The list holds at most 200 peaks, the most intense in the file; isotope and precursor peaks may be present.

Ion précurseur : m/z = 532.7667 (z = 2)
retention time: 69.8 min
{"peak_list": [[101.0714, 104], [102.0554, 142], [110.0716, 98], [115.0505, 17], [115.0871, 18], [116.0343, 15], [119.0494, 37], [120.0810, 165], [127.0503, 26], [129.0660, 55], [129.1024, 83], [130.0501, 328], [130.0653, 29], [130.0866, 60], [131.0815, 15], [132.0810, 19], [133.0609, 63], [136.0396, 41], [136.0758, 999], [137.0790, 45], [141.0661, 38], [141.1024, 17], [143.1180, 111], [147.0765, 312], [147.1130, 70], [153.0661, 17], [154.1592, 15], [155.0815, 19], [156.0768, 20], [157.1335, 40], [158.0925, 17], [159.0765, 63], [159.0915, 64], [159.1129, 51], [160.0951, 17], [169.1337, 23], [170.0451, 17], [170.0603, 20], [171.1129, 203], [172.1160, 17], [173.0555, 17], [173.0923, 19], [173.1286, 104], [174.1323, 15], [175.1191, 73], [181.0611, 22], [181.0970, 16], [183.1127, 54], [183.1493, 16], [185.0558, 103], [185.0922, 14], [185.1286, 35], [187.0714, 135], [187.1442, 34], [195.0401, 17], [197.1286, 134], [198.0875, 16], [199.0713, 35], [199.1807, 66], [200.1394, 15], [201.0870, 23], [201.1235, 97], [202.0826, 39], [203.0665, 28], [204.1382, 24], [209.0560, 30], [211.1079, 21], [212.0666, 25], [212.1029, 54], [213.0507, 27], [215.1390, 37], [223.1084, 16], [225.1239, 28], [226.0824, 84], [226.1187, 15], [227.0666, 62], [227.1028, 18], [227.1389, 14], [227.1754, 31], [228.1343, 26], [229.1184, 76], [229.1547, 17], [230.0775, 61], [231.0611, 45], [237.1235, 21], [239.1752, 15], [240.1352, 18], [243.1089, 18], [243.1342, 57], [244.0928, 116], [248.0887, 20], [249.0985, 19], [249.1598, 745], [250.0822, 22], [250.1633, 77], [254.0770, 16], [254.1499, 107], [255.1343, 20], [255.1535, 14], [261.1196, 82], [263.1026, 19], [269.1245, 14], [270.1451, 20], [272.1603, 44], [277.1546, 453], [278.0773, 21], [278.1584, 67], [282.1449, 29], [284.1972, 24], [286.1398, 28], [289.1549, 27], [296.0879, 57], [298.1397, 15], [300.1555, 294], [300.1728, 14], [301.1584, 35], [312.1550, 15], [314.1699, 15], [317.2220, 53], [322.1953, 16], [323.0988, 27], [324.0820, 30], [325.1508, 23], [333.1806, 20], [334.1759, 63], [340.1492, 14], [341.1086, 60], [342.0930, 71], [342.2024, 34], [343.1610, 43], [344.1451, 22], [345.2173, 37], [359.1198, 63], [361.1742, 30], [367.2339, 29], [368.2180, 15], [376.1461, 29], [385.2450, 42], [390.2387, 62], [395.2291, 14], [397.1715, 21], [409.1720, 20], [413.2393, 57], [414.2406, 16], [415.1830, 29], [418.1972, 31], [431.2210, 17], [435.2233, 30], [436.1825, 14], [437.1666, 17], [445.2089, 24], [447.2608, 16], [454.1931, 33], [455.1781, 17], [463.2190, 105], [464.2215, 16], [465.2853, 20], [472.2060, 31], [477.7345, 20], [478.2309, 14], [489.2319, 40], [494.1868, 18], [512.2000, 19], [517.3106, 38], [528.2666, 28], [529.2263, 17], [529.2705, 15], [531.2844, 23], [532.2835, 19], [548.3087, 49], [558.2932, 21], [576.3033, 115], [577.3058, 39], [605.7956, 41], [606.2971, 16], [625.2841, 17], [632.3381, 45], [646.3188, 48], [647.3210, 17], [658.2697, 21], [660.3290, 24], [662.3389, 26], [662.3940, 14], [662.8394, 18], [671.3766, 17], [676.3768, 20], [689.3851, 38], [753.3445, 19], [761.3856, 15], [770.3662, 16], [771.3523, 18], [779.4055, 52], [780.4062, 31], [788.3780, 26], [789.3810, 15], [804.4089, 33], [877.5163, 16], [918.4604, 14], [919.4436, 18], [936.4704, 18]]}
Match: IYLGEIDNQ, probability 0.99
Mods: none
Calculated mass: 1063.5186 Da
Precursor error: +0.2 ppm
Matched intensity: 56%
Protein: U5 small nuclear ribonucleoprotein 40 kDa protein (Bm3208, A0A0K0J9A6)
Fragment ions: 136.0758 (immonium Y), 249.1598 (a2), 277.1546 (b2), 130.0501 (y1-17), 147.0765 (y1), 300.1555 (internal-LGE), 171.1129 (internal-LG), 102.0554 (immonium E), 187.0714 (internal-GE), 244.0928 (y2-17), 576.3033 (b5), 143.1180 (internal-LG-28), 463.2190 (internal-YLGE), 101.0714 (immonium Q), 201.1235 (internal-ID-28), 261.1196 (y2), 250.1633 (a2 isotope), 229.1184 (internal-ID), 278.1584 (b2 isotope), 159.0765 (internal-GE-28), 334.1759 (internal-YLG), 359.1198 (y3-17), 390.2387 (b3), 230.0775 (internal-DN), 413.2393 (internal-LGEI), 243.1342 (internal-EI), 129.0660 (y1-18), 548.3087 (a5), 137.0790 (immonium Y isotope), 343.1610 (internal-IDN), 489.2319 (y4), 577.3058 (b5 isotope), 202.0826 (internal-DN-28), 689.3851 (b6), 215.1390 (internal-EI-28), 301.1584 (internal-LGE isotope), 804.4089 (b7), 472.2060 (y4-17), 376.1461 (y3), 282.1449 (internal-LGE-18), 415.1830 (internal-GEID), 225.1239 (internal-EI-18), 788.3780 (y7), 658.2697 (y6-17), 558.2932 (b5-18), 243.1089 (y2-18), 771.3523 (y7-17), 671.3766 (b6-18), 172.1160 (internal-LG isotope), 447.2608 (b4), 414.2406 (internal-LGEI isotope), 464.2215 (internal-YLGE isotope), 770.3662 (y7-18), 789.3810 (y7 isotope), 918.4604 (b8)

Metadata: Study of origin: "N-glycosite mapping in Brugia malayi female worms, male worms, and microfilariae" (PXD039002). Derived from Brugia malayi. Protein cleavage by trypsin. The spectra come from Q Exactive, and fragmentation was by HCD.